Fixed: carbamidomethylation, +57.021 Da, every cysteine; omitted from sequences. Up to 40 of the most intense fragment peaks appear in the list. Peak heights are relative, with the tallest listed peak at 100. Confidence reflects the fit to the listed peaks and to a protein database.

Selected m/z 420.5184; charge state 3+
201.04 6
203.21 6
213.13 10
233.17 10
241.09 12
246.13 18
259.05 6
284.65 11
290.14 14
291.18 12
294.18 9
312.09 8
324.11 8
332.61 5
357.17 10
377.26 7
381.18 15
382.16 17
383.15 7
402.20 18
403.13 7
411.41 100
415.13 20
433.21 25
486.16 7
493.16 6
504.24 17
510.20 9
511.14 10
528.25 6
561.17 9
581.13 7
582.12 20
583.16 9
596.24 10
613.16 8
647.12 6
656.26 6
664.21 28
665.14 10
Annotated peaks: 246.13 [y2 +VK], 504.24 [y4 +EE], 664.21 [y5 +C], 332.61 [y5^2], 433.21 [b4], 596.24 [b5 +Y], 357.17 [y3-H2O], 486.16 [y4-H2O], 415.13 [b4-H2O], 665.14 [y5+i]
Call: KGCSYCEEVK, probability 90%
Molecular formula: C51H82N14O19S2; Mass error: +0.9 ppm; Share of listed intensity explained: 28%; Bond coverage: 4 of 9; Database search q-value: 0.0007; Protein match: N-acetyl-S-hydroxy-L-cysteine reductase (cmoI, O34639); Location: 13-22; Organism: Bacillus subtilis; Observed mass: 1258.533 Da

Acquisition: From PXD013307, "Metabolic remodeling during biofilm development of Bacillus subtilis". Species: Bacillus subtilis subsp. subtilis NCIB 3610 = ATCC 6051 = DSM 10. Experimental condition: strain: NCIB 3610; material: pellicle biofilm cells; time: 28 h. Protein cleavage by trypsin. Dissociation method: HCD. Fragment m/z values are accurate only to about 0.5.